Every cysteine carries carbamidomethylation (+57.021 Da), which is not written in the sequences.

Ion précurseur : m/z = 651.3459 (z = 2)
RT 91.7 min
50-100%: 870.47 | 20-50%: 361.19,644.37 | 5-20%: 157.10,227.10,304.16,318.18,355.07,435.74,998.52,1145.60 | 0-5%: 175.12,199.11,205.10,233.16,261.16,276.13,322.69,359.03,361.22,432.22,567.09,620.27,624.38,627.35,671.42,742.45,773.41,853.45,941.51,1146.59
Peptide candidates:
1. [Carbamyl]-LFGAPEPSTIAR [99%]
Theoretical neutral mass: 1300.6776 Da | Intensity explained: 86% | Protein's organism: Homo sapiens | Neutral mass: 1300.677 Da | Order taken from the database: P7-A11
Peak assignments: b1 = 157.10; y1 = 175.12; int. PE-CO = 199.11; int. FG = 205.10; int. PE = 227.10; int. FGA = 276.13; b2 = 304.16; y6++ = 322.69; b3 = 361.19; b4 = 432.22; y8++ = 435.74; y6 = 644.37; y7 = 773.41; y8-NH3 = 853.45; y8 = 870.47; y9 = 941.51; y10 = 998.52; y11 = 1145.60

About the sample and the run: Species: Homo sapiens. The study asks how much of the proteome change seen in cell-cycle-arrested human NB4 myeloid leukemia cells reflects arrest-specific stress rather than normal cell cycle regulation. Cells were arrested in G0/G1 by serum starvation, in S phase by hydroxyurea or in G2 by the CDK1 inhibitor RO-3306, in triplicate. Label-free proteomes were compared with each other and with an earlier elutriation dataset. Recorded for this sample: strain: NB4; material: cells; medium: RPMI-1640; method: label-free nanoLC-MS/MS, Q Exactive, Top10 HCD. Digestion of the proteins employed trypsin. The peptide ions were fragmented by HCD.